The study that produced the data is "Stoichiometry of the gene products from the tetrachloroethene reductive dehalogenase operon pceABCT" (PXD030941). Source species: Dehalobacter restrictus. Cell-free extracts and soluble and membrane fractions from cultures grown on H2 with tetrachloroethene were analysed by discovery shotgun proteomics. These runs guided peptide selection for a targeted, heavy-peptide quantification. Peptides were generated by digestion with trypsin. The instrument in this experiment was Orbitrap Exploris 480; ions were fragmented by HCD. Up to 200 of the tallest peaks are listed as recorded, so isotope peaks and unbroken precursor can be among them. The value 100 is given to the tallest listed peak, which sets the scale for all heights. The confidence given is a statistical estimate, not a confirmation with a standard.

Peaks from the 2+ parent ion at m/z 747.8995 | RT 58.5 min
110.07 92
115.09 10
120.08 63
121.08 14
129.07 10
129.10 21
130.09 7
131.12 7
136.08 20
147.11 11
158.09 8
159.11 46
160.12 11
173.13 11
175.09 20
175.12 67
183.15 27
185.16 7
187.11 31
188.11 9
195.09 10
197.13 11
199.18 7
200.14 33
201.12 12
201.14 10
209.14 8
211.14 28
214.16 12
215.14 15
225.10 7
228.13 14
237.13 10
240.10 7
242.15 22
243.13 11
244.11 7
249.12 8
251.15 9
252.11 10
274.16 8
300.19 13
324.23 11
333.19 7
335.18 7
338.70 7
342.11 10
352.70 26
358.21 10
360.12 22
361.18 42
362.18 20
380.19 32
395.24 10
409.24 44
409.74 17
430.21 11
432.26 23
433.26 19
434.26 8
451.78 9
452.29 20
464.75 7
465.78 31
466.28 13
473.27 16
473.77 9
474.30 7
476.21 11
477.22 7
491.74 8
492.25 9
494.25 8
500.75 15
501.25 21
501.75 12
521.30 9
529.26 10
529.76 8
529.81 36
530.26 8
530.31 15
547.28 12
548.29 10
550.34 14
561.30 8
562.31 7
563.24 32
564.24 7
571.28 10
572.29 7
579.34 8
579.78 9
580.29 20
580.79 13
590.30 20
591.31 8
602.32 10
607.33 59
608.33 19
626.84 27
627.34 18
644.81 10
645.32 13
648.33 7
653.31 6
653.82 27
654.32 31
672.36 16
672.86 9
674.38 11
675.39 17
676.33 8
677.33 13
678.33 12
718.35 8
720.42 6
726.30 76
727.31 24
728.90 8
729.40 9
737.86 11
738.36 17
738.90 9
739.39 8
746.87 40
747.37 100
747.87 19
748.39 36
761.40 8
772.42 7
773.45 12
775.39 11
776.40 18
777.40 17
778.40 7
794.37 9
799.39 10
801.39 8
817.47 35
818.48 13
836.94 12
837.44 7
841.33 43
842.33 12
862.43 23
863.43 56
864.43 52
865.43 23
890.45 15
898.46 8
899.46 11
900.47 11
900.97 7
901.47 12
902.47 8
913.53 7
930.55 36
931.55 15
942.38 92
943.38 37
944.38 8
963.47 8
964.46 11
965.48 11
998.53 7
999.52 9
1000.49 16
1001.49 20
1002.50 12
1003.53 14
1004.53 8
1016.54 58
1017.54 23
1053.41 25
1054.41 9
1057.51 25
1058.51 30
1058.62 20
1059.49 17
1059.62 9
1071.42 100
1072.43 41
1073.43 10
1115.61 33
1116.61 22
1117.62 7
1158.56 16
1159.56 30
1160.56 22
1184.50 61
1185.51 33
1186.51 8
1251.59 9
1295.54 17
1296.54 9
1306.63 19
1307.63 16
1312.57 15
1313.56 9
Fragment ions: {"110.07": "Imm-H", "158.09": "y_1-NH3", "175.12": "y_1", "215.14": "a_2", "243.13": "b_2", "380.19": "b_3", "561.30": "y_5", "626.84": "y_11²⁺", "627.34": "y_11²⁺ isotope", "674.38": "y_6", "738.90": "precursor-H2O²⁺", "739.39": "precursor-H2O²⁺ isotope", "773.45": "y_7", "998.53": "y_9-H2O", "1003.53": "b_9-H2O", "1004.53": "b_9-H2O isotope", "1016.54": "y_9", "1017.54": "y_9 isotope", "1115.61": "y_10", "1116.61": "y_10 isotope", "1117.62": "y_10 2nd isotope"}
Proposed peptides:
* EIHVNEVISAVER (confidence 0.98)
Mass error: +0.4 ppm
Explained intensity: 13%
Bonds covered: 7 of 12
From protein: Fumarate hydratase (GQ588_13145, A0A857DN81)
Protein positions: 3-15
Organism: Dehalobacter restrictus
Observed mass: 1493.784 Da
Another precursor seems to contribute: KNHNIPLLQIETDYSDADR (3+, m/z 748.04): y_3 361.18, y_4 476.21, b_4 494.25, y_5 563.24, b_5 607.33, y_6 726.30, b_7 817.47, y_7 841.33, b_8 930.55, y_8 942.38, b_9 1058.62, y_9 1071.42, y_10 1184.50, y_11 1312.57